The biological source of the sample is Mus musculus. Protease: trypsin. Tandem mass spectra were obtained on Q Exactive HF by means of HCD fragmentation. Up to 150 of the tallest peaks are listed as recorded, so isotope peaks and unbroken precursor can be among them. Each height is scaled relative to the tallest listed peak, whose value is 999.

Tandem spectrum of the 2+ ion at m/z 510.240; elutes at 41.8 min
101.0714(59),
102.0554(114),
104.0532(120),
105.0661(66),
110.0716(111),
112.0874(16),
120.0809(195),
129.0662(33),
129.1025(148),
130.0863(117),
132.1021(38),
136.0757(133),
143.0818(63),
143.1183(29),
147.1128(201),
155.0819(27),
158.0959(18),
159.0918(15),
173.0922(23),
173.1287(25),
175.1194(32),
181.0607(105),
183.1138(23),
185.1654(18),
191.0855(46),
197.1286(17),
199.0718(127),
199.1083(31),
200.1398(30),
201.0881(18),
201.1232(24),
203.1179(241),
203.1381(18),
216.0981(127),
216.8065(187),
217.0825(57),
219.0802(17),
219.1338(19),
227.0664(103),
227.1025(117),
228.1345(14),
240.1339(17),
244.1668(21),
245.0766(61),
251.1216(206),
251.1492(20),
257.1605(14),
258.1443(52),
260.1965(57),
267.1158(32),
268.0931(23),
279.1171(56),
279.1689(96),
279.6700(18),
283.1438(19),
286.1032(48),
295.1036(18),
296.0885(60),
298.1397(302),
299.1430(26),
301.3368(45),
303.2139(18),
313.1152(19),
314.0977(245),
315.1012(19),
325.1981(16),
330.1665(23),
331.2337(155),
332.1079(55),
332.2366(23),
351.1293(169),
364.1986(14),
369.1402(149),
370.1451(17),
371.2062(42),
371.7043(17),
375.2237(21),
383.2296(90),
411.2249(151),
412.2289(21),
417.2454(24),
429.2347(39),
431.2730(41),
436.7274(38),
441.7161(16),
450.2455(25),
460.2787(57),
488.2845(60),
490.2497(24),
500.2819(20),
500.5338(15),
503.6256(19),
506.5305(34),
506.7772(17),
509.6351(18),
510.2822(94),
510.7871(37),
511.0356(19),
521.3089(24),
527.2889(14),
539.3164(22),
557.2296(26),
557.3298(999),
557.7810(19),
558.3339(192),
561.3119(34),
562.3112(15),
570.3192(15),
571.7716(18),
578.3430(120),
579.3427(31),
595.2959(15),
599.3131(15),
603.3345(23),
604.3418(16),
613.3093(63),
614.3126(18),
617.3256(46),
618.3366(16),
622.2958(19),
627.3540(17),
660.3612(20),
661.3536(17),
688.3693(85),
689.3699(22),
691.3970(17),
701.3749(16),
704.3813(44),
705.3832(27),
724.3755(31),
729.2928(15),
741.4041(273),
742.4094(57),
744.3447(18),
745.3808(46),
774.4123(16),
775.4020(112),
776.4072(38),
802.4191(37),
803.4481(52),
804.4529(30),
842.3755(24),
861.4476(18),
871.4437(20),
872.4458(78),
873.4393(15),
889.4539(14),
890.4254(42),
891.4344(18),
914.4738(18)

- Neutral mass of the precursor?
  The value is 1018.465 Da, the product of (m/z − 1.00728) and 2.

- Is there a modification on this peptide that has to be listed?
  No.

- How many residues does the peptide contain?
  Residues: 9.

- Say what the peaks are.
  102.06 a1 | 104.05 Imm-M | 129.10 y1-H2O | 130.09 y1-NH3 | 147.11 y1 | 217.08 a2 | 227.07 b2-H2O | 245.08 b2 | 260.20 y2 | 279.17 y5++ | 279.67 y5++ isotope | 298.14 int(PEA) | 299.14 int(PEA) isotope | 314.10 b3-H2O | 315.10 b3-H2O isotope | 331.23 y3 | 332.11 b3 | 332.24 y3 isotope | 411.22 int(PEAL) | 412.23 int(PEAL) isotope | 460.28 y4 | 539.32 y5-H2O | 557.33 y5 | 558.33 y5 isotope | 688.37 y6 | 689.37 y6 isotope | 775.40 y7 | 776.41 y7 isotope | 890.43 y8 | 891.43 y8 isotope

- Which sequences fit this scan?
  - EDSMPEALK - 0.99

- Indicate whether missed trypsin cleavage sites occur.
  It has none.